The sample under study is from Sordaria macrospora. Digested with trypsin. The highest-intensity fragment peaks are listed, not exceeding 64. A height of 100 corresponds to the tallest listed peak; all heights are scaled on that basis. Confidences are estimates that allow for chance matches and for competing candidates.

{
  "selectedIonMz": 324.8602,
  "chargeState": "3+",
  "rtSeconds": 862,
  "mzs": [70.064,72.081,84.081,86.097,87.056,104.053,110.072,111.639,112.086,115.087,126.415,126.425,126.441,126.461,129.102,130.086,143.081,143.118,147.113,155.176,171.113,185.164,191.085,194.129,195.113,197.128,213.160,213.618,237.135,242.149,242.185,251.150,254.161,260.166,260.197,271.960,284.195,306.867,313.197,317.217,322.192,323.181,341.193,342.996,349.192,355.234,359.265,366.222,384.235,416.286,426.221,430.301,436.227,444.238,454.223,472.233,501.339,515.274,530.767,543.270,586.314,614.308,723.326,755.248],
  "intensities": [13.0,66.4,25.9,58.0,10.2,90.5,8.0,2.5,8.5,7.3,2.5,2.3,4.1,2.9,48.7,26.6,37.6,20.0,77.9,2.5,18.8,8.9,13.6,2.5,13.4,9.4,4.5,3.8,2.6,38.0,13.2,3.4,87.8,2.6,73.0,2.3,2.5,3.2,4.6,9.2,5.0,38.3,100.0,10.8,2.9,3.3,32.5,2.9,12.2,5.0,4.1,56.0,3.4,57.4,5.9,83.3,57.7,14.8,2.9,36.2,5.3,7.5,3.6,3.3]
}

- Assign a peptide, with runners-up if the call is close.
  RPSMAAVIK (secure)

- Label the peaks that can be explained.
  immonium P = 70.064, immonium V = 72.081, immonium K-17 = 84.081, immonium L/I = 86.097, immonium M = 104.053, immonium R-17 = 112.086, internal-AA-28 = 115.087, y1-18 = 129.102, y1-17 = 130.086, internal-AA = 143.081, internal-AV-28 = 143.118, y1 = 147.113, internal-AV = 171.113, internal-VI-28 = 185.164, internal-VI = 213.160, b2-17 = 237.135, internal-AAV = 242.149, y2-18 = 242.185, b2 = 254.161, y2 = 260.197, internal-AVI = 284.195, a3 = 313.197, b3-18 = 323.181, b3 = 341.193, internal-AAVI = 355.234, y3 = 359.265, y4 = 430.301, a4 = 444.238, b4-18 = 454.223, b4 = 472.233, y5 = 501.339, a5 = 515.274, b5 = 543.270, a6 = 586.314, b6 = 614.308

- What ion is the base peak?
  m/z 341.193 is labelled b3, which refers to the first 3 residues (RPS), charge 1+.

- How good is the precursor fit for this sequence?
  Taking 324.8602 as the calculated m/z, the error equals +0.2 ppm.

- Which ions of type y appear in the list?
  y1, y2, y3, y4 and y5.

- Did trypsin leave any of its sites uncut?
  None present.